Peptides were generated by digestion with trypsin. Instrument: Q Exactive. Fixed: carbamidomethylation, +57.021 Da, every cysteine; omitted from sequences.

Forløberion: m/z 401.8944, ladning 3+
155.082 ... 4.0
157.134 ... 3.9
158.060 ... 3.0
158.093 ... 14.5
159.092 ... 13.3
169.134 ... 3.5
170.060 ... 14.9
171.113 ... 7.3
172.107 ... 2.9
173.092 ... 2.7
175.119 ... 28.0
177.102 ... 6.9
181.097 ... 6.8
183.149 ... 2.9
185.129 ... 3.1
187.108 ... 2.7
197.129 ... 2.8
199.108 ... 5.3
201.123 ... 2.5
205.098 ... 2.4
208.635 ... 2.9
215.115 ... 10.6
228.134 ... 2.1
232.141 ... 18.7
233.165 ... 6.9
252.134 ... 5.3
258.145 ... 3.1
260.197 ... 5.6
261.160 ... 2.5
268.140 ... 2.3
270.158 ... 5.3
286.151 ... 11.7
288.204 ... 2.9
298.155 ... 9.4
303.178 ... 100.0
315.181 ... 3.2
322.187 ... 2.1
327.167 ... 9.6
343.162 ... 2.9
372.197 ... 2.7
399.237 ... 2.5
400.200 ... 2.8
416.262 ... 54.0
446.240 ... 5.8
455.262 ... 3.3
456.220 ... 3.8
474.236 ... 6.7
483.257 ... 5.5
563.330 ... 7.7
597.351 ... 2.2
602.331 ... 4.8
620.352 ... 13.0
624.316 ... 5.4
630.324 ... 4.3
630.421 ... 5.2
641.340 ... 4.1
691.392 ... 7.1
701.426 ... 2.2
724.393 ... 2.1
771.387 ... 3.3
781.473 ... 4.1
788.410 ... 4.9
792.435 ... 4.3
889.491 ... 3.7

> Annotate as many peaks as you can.
- 303.178: y3
- 416.262: y4
- 175.119: y1
- 232.141: y2
- 158.093: b2++
- 159.092: W immonium
- 620.352: y6
- 286.151: y3-NH3
- 215.115: y2-NH3
- 327.167: PTAG internal
- 298.155: b2-NH3
- 563.330: y5
- 171.113: PT-CO internal
- 691.392: y7
- 177.102: GF-CO internal
- 233.165: FI-CO internal
- 181.097: PT-H2O internal
- 474.236: PTAGF internal
- 624.316: b6-NH3
- 199.108: PT internal
- 788.410: b7
- 792.435: y8
- 641.340: b6
- 155.082: TA-H2O internal
- 157.134: IA-CO internal
- 889.491: y9
- 771.387: b7-NH3
- 315.181: b2
- 185.129: IA internal
- 208.635: y4++
- 173.092: TA internal
- 399.237: y4-NH3
- 261.160: FI internal
- 205.098: GF internal

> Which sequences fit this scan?
WKPTAGFIAGR
ID confidence: very high
Could also be: none

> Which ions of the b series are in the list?
b2, b6 and b7.

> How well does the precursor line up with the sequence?
Using the theoretical m/z of 401.8926, one obtains an error of +4.4 ppm.

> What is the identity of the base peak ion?
The ion y3 accounts for m/z 303.178: the last 3 residues (AGR), charge 1+.

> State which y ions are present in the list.
y1, y2, y3, y4, y5, y6, y7, y8 and y9.